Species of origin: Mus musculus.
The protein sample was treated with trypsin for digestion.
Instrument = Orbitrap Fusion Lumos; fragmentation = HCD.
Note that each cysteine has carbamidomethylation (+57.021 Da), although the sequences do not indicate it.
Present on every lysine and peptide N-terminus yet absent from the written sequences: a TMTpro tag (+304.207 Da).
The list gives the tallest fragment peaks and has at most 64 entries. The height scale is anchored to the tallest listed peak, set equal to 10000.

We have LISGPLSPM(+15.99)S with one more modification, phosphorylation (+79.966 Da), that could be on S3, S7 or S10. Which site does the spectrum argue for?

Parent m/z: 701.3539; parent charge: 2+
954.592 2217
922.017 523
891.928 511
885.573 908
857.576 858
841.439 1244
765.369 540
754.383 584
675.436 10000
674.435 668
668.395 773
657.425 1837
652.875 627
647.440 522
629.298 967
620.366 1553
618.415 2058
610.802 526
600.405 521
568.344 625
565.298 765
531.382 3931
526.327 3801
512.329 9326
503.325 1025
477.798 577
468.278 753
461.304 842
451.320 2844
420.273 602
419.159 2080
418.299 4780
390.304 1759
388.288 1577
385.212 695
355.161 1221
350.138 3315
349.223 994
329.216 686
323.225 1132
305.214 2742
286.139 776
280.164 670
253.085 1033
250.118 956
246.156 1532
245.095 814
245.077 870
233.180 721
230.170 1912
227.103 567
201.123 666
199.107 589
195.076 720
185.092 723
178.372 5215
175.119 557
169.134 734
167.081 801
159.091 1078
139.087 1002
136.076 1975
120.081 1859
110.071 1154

Agreement with y2 at 253.085 and y3 at 350.138 is found for S7 but not for S10. Ion(s) b3 at 618.415, b4 at 675.436 and b6 at 885.573: match for S7, no match for S3. S7 carries the modification: LISGPLS(+79.97)PM(+15.99)S.

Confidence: 99%
Identified fragments: y2 (253.09), y3-CH4SO (286.14), intact tag (305.21), y3 (350.14), a1 (390.30), b1 (418.30), y4-H3PO4 (419.16), b2 (531.38), b3-H2O (600.41), b3 (618.42), y6-H3PO4 (629.30), a4 (647.44), b4-H2O (657.43), b4 (675.44), a6 (857.58), b6 (885.57), b7-H3PO4 (954.59)